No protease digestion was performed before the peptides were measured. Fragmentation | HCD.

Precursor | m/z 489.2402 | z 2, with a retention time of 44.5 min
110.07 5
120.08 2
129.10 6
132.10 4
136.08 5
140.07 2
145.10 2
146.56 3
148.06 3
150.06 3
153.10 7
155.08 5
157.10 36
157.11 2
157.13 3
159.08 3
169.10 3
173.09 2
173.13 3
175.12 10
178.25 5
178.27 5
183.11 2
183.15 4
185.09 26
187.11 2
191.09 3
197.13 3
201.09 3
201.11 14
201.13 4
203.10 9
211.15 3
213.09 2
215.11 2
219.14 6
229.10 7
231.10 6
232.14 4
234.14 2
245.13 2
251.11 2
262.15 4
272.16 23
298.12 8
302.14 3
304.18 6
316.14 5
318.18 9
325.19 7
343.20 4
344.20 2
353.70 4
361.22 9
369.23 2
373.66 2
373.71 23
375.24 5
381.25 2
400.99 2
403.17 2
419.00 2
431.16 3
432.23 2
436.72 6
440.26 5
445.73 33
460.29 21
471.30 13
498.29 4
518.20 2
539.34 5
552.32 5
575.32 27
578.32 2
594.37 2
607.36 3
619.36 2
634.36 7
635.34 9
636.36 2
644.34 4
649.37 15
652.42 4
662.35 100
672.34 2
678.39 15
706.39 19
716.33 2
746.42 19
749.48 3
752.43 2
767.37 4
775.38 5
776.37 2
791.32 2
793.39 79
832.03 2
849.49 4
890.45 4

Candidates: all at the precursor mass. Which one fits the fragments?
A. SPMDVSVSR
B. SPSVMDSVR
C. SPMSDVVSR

Choice C (SPMSDVVSR).

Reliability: almost certain
Ions assigned: 175.12 is y1, 262.15 is y2, 361.22 is y3, 460.29 is y4, 575.32 is y5, 662.35 is y6, 793.39 is y7, 890.45 is y8, 445.73 is y8^2, 185.09 is b2, 316.14 is b3, 403.17 is b4, 518.20 is b5, 716.33 is b7, 157.11 is y1-18, 245.13 is y2-17, 344.20 is y3-17, 644.34 is y6-18, 775.38 is y7-18, 776.37 is y7-17, 436.72 is y8-18^2, 298.12 is b3-18, 157.10 is a2, 169.10 is internal VS-18, 187.11 is internal VS, 201.11 is internal PM-28, 215.11 is internal DV, 229.10 is internal PM, 302.14 is internal SDV, 431.16 is internal PMSD